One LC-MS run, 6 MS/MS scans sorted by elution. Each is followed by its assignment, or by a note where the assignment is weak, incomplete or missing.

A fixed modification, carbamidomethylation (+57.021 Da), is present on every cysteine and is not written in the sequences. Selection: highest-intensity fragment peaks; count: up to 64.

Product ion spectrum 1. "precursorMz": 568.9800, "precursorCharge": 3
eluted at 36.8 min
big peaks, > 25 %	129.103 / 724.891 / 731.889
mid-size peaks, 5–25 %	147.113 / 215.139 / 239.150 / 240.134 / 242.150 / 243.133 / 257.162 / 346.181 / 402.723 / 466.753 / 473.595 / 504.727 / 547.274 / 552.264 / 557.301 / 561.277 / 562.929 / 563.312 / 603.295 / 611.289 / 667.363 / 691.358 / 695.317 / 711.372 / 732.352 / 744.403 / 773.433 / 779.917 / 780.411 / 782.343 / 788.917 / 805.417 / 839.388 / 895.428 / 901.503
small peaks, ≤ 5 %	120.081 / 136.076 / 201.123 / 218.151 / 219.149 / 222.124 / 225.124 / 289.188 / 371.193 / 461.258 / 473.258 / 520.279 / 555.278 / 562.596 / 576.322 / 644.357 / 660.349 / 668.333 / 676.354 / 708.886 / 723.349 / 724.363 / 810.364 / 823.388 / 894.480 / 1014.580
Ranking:
1) KQPAEHLQLLEEAAK - 99%
Chemical formula: C75H125N21O24; Bond coverage: 11 of 14; Protein's organism: Homo sapiens; Neutral mass: 1703.918 Da; Stretches of unproven order: P3-E5
Peak identities: y13^2+ 724.891, y1-H2O 129.103, y14-NH3^2+ 780.411, prec-NH3^3+ 563.312, b14^2+ 779.917, b2-NH3 240.134, b2-H2O 239.150, y12-H2O^2+ 667.363, int LQ 242.150, y5 547.274, y8 901.503, int LE-CO 215.139, int LE 243.133, y1 147.113, y14^2+ 788.917, b6 691.358, b8^2+ 466.753, b6^2+ 346.181, b13^2+ 744.403, b7^2+ 402.723, b2 257.162, int LE-H2O 225.124, y9 1014.580, y10^2+ 576.322, b12^2+ 708.886, b2-H2O^2+ 120.081, y2 218.151, y3 289.188, y2-NH3 201.123, b11^2+ 644.357

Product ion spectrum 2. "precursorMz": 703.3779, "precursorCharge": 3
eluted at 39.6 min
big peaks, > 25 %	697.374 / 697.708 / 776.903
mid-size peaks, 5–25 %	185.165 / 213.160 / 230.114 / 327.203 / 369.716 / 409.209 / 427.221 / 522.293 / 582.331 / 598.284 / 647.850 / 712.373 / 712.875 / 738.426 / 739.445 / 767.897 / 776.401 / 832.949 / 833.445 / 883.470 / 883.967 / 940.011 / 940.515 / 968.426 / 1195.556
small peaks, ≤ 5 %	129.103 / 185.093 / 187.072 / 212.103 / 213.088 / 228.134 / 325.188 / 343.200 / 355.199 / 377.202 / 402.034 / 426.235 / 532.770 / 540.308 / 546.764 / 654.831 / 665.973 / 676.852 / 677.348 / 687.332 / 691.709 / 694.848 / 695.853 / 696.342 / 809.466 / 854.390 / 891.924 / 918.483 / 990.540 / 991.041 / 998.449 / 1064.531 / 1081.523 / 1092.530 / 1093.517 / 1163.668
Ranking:
1) QTITIQEMPEKAPAGQLPR - 99%
Chemical formula: C91H154N26O29S; Bond coverage: 10 of 18; Protein's organism: Homo sapiens; Neutral mass: 2107.112 Da; Stretches of unproven order: P9-K11, P13-R19
Peak identities: prec-NH3^3+ 697.708, prec-H2O^3+ 697.374, y14^2+ isotope 776.903, y16^2+ isotope 883.967, y14^2+ 776.401, y7 738.426, y11^2+ 582.331, y16^2+ 883.470, y15^2+ isotope 833.445, y14-NH3^2+ 767.897, y13^2+ isotope 712.875, y15^2+ 832.949, y17^2+ 940.011, y7^2+ 369.716, y13^2+ 712.373, b4-NH3 427.221, b2 230.114, y12^2+ 647.850, int PEK 355.199, b12-NH3^2+ 677.348, y18^2+ isotope 991.041, y11 1163.668, b12-H2O^2+ 676.852, b5-NH3 540.308, y8 809.466, b2-NH3 213.088, b2-H2O 212.103, b4-H2O 426.235, y18^2+ 990.540, b3-H2O 325.188, b3 343.200

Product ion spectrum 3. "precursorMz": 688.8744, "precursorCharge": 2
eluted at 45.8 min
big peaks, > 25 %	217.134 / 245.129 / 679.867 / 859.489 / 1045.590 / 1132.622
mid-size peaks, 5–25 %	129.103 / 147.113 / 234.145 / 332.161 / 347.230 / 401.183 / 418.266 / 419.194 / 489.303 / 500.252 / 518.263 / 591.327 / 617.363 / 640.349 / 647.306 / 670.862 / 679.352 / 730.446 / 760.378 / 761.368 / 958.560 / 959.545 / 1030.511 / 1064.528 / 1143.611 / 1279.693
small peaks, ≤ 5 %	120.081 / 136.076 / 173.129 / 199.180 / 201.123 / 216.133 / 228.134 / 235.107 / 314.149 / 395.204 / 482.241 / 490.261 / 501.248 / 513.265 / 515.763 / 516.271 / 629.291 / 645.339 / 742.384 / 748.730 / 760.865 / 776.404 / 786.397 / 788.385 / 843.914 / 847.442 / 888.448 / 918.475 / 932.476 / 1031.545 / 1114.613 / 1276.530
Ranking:
1) PFSSVEIQAALSK - 99%
Chemical formula: C62H101N15O20; Bond coverage: 12 of 12; Protein's organism: Homo sapiens; Neutral mass: 1375.734 Da; Stretches of unproven order: none
Peak identities: y11 1132.622, a2 217.134, b2 245.129, y8 859.489, prec-H2O^2+ 679.867, y10 1045.590, b3 332.161, y12 1279.693, y7 730.446, y9 958.560, y2 234.145, b5-H2O 500.252, y6 617.363, b6 647.306, b5 518.263, y5 489.303, b4 419.194, y3 347.230, b4-H2O 401.183, y4 418.266, y1-H2O 129.103, y1 147.113, b11 1143.611, y12^2+ 640.349, b8 888.448, imm(F) 120.081, int LS-CO 173.129, y11-H2O 1114.613, b6-H2O 629.291, int FS 235.107, y2-H2O 216.133, b3-H2O 314.149, int LS 201.123, b7-H2O 742.384

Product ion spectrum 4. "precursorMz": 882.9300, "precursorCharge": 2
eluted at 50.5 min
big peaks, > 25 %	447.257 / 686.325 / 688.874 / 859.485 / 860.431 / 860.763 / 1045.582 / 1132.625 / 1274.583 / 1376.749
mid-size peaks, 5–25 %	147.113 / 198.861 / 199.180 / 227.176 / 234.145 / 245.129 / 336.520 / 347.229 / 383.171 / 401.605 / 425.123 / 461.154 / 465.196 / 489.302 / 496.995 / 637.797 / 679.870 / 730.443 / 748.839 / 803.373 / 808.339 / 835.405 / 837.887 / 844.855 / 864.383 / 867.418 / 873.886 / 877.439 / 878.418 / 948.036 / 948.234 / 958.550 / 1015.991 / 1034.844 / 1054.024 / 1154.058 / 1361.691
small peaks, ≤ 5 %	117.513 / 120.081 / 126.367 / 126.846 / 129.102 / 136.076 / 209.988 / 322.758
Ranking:
1) (carb)-SEEPFSSVEIQAALSK - 90%
Chemical formula: C76H121N19O29; Bond coverage: 10 of 15; Protein's organism: Homo sapiens; Neutral mass: 1763.845 Da; Stretches of unproven order: S1-E3, P4-F5, I10-Q11
Peak identities: y13^2+ 688.874, y8 859.485, y11 1132.625, y13 1376.749, y10 1045.582, y9 958.550, y7 730.443, y5 489.302, y13-H2O^2+ 679.870, y2 234.145, y3 347.229, y1 147.113, int PF 245.129, y1-H2O 129.102, imm(F) 120.081

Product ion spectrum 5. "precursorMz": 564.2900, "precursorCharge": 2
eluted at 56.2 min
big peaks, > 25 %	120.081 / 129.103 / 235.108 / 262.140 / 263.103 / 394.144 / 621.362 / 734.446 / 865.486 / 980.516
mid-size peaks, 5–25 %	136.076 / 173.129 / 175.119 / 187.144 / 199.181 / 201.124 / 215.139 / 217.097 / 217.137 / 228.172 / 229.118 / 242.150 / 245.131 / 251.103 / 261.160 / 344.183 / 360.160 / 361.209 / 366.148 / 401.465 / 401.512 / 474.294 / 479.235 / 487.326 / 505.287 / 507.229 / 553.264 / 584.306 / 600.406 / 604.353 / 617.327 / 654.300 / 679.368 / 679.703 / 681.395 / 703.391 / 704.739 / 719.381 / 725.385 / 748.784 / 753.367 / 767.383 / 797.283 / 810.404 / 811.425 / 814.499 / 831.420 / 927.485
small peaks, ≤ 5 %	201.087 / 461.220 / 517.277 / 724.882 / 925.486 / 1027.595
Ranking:
1) FDMIFIVKD - 90%
Chemical formula: C54H82N10O14S; Bond coverage: 7 of 8; Protein's organism: Homo sapiens; Neutral mass: 1126.565 Da; Stretches of unproven order: K8-D9
Peak identities: y5 621.362, imm(F) 120.081, b2 263.103, y7 865.486, y2 262.140, b3 394.144, y8 980.516, y6 734.446, a2 235.108, y3 361.209, int IF 261.160, int VK 228.172, y4 474.294, y3-NH3 344.183, b5 654.300, int MI-CO 217.137, a4 479.235, b6 767.383, b4 507.229, int MIFI 505.287, a3 366.148, int DMI 360.160, int MI 245.131

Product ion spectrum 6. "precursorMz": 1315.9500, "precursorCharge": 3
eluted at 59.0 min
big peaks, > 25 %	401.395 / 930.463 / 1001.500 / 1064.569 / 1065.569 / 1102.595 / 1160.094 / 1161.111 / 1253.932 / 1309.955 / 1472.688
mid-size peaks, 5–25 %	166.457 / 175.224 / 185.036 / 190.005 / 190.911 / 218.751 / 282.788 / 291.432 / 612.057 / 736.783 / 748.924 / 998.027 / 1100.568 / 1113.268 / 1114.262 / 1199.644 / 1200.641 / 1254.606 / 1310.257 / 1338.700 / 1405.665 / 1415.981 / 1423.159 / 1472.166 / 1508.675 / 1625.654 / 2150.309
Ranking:
1) AYGN(deam)CVTVCNMENLDPLGIHTGESIVVAPSQTLNDR - 20%
2) AYGNCVTVCN(deam)MENLDPLGIHTGESIVVAPSQTLNDR - 15%
3) AYGNCVTVCNMEN(deam)LDPLGIHTGESIVVAPSQTLNDR - 15%
4) AYGNCVTVCNMENLDPLGIHTGESIVVAPSQTLNDR with an M+1 precursor - 5%
Neutral mass: 3944.828 Da
Peak identities for the first candidate: y21^2+ 1102.595, y8 930.463, y9 1001.500, prec-H2O^3+ 1309.955, y22^2+ 1160.094, prec-NH3^3+ 1310.257, b28^2+ 1508.675, y10 1100.568, y11 isotope 1200.641, y11 1199.644

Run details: Material from Homo sapiens was analysed. Fragmentation by HCD.